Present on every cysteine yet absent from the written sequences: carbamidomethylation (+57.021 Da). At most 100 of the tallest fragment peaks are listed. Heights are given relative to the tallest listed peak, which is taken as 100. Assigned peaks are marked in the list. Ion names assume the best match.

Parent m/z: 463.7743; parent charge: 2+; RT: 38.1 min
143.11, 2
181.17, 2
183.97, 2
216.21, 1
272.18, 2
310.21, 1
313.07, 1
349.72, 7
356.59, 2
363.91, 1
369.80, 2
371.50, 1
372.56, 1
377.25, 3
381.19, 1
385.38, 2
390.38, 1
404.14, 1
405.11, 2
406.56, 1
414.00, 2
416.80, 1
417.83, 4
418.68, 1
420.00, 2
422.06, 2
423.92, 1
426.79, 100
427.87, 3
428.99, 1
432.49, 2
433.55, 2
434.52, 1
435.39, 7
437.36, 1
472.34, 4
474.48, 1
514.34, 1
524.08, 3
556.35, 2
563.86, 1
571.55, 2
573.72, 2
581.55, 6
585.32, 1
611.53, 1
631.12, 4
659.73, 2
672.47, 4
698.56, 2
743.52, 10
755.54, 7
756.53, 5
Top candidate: LNNSLLPR (confidence 40%)

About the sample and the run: The proteins were cleaved with trypsin. Expect fragment mass errors of up to 0.5 m/z.